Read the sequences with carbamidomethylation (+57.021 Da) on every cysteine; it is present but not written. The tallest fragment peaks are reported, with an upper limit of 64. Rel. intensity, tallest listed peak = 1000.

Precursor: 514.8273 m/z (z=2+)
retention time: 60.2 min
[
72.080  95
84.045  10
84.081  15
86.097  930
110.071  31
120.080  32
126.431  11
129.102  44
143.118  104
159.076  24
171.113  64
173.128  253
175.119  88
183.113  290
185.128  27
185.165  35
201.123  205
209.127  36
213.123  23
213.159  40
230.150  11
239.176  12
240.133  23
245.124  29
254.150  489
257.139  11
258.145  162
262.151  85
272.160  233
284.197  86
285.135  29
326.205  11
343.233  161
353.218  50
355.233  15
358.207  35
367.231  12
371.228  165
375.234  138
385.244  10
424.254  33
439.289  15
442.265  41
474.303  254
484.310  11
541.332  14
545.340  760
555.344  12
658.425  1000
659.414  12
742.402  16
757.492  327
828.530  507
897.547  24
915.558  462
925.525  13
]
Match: ISAVLAVLSR
Match probability: 0.99
PTMs: none; Formula: C46H85N13O13; Calculated monoisotopic mass: 1027.6390 Da; Bond coverage: 9 of 9; Protein match: MEI5 protein (SMACR_08410, A0A8S8ZLR3); Position in protein: 535-544; Taxon: Sordaria macrospora; Observed mass: 1027.640 Da
Labelled peaks:
- y6, 658.425
- immonium L/I, 86.097
- y5, 545.340
- y8, 828.530
- b3-H2O, 254.150
- y9, 915.558
- y7, 757.492
- b2-H2O, 183.113
- y4, 474.303
- a2, 173.128
- b3, 272.160
- b2, 201.123
- b4, 371.228
- SAV internal, 258.145
- a4, 343.233
- y3, 375.234
- AV-CO internal, 143.118
- immonium V, 72.080
- y1, 175.119
- AVL internal, 284.197
- y2, 262.151
- AV internal, 171.113
- b4-H2O, 353.218
- VL internal, 213.159
- VL-CO internal, 185.165
- y3-NH3, 358.207
- y2-NH3, 245.124
- LA internal, 185.128
- SA internal, 159.076
- y9-H2O, 897.547
- SAV-H2O internal, 240.133
- AVLA internal, 355.233
- b6, 555.344
- b5, 484.310

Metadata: Origin (species): Sordaria macrospora. Sample details: strain: R19027 (wild type); genotype: wild type; genome: PRJNA391581; material: mycelium; time: 7 days; medium: BMM liquid medium; method: trypsin digestion, pH 8. Protein cleavage by trypsin.